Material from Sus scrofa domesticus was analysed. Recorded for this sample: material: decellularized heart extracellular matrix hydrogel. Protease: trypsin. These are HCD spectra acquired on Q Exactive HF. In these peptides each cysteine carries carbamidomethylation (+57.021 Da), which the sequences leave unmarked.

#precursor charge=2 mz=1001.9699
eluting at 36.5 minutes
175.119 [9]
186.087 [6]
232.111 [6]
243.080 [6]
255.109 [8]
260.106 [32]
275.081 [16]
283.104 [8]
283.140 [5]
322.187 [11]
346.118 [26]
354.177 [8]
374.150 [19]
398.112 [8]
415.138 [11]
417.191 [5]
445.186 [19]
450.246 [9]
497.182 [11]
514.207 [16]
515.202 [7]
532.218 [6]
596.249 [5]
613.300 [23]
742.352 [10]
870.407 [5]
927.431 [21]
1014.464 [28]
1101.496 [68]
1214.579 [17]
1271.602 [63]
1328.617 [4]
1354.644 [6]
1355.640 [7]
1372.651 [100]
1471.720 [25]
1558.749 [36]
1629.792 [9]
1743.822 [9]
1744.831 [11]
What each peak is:
ion	m/z
y1	175.119
y2	322.187
y3	450.246
y5	742.352
y6	870.407
y7	927.431
y8	1014.464
y9	1101.496
y10	1214.579
y11	1271.602
y12	1372.651
y13	1471.720
y14	1558.749
y15	1629.792
y16	1743.822
b2	260.106
b3	374.150
b4	445.186
b5	532.218
y12-H2O	1354.644
b5-H2O	514.207
a2	232.111
a4	417.191
NA internal	186.087
CN internal	275.081
CNA internal	346.118
y12-H2O M+1	1355.640
y16 M+1	1744.831
Putative peptide: VCNASVTGLSSGQEYQFR (almost certain, 99%)
Mods: only the fixed ones
Elemental formula: C84H131N25O30S
Calculated monoisotopic mass: 2001.9214 Da
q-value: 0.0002
Precursor neutral mass: 2001.925 Da